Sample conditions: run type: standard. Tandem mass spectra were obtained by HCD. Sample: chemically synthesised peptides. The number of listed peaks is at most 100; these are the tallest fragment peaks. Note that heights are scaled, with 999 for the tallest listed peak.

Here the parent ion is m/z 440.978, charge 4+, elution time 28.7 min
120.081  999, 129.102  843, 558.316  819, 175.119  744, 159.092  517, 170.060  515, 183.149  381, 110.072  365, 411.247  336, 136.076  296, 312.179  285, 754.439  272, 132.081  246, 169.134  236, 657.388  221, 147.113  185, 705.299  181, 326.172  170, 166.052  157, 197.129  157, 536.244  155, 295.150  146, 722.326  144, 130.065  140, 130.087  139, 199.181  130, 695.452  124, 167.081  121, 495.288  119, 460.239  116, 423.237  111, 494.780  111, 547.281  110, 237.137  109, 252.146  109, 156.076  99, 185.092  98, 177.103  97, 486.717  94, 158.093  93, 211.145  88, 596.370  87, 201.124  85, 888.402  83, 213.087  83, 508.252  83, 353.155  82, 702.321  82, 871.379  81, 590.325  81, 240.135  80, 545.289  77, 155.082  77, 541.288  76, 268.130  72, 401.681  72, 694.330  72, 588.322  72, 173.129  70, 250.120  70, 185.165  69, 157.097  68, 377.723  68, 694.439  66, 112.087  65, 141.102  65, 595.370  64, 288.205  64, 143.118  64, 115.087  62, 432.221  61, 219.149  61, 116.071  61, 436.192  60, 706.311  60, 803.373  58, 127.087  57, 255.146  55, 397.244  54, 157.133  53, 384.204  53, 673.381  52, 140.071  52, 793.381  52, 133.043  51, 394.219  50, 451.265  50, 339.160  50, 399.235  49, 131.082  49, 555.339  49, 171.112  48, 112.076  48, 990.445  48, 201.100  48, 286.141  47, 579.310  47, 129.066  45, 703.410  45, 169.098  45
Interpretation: WYRSEPSTPVFVHR
Conf.: almost certain, 99%
Theoretical neutral mass: 1759.8794 Da
Intensity explained: 50%
Residues the ladder does not order: W1-E5, P6-T8
Marked peaks:
- 120.081: immonium F
- 558.316: y4
- 175.119: y1
- 159.092: immonium W
- 110.072: immonium H
- 411.247: y3
- 136.076: immonium Y
- 312.179: y2
- 754.439: y6
- 169.134: internal PV-CO
- 657.388: y5
- 705.299: b5-NH3
- 197.129: internal PV
- 536.244: internal YRSE
- 295.150: y2-NH3
- 722.326: b5
- 167.081: internal PS-H2O
- 237.137: internal VH
- 185.092: internal PS
- 158.093: y1-NH3
- 888.402: b7-H2O
- 353.155: b5-NH3^2
- 541.288: y4-NH3
- 268.130: internal PST-H2O
- 401.681: b6-NH3^2
- 694.330: a5
- 157.097: internal PS-CO
- 377.723: y6^2
- 112.087: immonium R-NH3
- 384.204: internal FVH
- 394.219: y3-NH3
- 286.141: internal PST